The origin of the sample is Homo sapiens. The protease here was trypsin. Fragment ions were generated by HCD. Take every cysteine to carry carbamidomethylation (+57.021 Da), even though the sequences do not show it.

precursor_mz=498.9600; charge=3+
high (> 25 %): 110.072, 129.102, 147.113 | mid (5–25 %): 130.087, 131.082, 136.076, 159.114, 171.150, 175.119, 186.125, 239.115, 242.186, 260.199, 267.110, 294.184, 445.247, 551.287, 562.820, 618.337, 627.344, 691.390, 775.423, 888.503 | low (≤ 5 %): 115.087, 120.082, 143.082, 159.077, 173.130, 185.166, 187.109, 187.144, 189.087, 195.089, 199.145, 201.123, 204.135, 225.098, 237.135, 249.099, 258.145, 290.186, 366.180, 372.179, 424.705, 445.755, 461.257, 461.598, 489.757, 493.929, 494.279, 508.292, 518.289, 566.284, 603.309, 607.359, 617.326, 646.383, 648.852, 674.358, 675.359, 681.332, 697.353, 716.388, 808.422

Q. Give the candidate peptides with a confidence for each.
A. {"LKEHVIEKEELK": "90%"}

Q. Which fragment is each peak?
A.
immonium H 110.072
y1-H2O 129.102
y1-NH3 130.087
y1 147.113
b2 242.186
y2 260.199
internal-EHV 366.180
internal-EEL 372.179
b4 508.292
y4 518.289
y9++ 562.820
b5 607.359
b10++ 618.337
y10++ 627.344
y5 646.383
y11++ 691.390
y6 775.423
y7 888.503

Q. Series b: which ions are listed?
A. b2, b4, b5 and b10.

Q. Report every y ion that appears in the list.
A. y1, y2, y4, y5, y6, y7, y9, y10 and y11.

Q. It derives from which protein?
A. Trafficking kinesin-binding protein 2 (TRAK2, O60296), residues 298 to 309.

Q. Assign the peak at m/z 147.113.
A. The peak at m/z 147.113 is y1: the last residue (K), charge 1+.